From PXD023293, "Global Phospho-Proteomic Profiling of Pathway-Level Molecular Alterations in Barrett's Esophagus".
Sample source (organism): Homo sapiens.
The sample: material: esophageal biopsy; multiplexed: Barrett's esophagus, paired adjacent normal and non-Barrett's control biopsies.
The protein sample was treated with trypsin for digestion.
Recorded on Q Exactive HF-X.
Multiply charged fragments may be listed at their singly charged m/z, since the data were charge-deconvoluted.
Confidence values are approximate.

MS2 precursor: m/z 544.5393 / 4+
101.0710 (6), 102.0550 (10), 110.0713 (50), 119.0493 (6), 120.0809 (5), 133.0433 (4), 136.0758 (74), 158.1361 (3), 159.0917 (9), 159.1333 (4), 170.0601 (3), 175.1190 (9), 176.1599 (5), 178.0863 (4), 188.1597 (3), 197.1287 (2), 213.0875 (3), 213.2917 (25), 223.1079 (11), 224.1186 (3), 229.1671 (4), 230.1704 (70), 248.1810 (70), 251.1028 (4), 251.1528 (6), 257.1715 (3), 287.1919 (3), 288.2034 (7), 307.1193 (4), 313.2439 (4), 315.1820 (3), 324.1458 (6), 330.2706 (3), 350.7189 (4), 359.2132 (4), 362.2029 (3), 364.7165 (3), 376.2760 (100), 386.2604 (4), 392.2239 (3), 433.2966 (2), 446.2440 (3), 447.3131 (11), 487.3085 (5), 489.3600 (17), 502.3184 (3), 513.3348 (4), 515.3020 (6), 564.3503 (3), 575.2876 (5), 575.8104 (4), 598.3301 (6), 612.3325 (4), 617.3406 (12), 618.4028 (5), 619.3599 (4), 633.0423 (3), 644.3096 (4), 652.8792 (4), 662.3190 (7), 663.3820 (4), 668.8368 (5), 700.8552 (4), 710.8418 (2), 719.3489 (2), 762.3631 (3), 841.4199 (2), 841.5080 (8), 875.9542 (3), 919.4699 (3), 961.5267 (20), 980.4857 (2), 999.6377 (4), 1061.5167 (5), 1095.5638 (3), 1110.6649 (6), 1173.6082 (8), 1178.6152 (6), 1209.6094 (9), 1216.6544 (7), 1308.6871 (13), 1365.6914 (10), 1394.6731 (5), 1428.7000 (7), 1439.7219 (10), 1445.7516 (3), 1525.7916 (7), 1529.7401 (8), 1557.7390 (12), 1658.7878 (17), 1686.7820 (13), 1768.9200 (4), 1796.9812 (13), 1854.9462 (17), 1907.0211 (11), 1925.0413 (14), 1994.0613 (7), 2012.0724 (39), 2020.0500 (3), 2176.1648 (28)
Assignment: YSQK[+229.1629]EDRYEEEIK[+229.1629], 99%
Molecular formula: C90[13C]8H153N21[15N]2O32; Error: +0.9 ppm; Explained intensity: 45%; From protein: Tropomyosin alpha-1 chain (TPM1, P09493); Position in protein: 214-226; Protein's organism: Homo sapiens; Neutral mass: 2174.128 Da; Stretches of unproven order: E5-D6, R7-E9
Peak annotations: 101.07 -> Imm-Q, 102.06 -> Imm-E, 136.08 -> Imm-Y, 223.11 -> a2, 230.17 -> whole tag, 251.10 -> b2, 376.28 -> y1, 489.36 -> y2, 598.33 -> y7++, 618.40 -> y3, 980.49 -> b6, 1428.70 -> b9, 1439.72 -> y9, 1529.74 -> a10, 1557.74 -> b10, 1658.79 -> a11, 1686.78 -> b11, 1796.98 -> y10, 1907.02 -> y11-H2O, 1925.04 -> y11, 1994.06 -> y12-H2O, 2012.07 -> y12